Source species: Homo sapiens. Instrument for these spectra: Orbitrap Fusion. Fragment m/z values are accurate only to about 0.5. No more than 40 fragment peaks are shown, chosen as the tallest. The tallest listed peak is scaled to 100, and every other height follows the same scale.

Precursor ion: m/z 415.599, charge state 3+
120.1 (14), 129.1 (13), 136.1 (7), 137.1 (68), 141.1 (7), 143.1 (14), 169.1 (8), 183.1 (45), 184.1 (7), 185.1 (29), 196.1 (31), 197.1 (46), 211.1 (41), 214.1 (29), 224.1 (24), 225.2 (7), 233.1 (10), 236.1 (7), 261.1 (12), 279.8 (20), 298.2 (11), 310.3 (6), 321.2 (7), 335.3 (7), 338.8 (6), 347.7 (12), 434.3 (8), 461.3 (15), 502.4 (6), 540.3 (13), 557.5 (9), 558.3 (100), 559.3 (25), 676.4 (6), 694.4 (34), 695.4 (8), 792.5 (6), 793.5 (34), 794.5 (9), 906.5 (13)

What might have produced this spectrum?
QLPLVK[+8.0142]PYLR[+10.0083]
Estimated probability: 0.99

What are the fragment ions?
  136.1 imm. Y
  185.1 y1
  214.1 a2
  224.1 b2-H2O
  279.8 y4++
  298.2 y2
  321.2 b3-H2O
  338.8 y5-H2O++
  347.7 y5++
  434.3 b4-H2O
  461.3 y3
  502.4 y8++
  540.3 y4-H2O
  558.3 y4
  559.3 y4 isotope
  694.4 y5
  695.4 y5 isotope
  793.5 y6
  794.5 y6 isotope
  906.5 y7

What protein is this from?
Clathrin heavy chain 2 (CLTCL1, P53675), residues 1444 to 1453; the same sequence is also encoded elsewhere (other genes: 1).

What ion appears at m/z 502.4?
m/z 502.4, ion y8++, the last 8 residues (PLVKPYLR), charge 2+.

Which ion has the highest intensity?
m/z 558.3, ion y4, the last 4 residues (PYLR), charge 1+.

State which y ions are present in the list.
y1, y2, y3, y4, y5, y6, y7 and y8.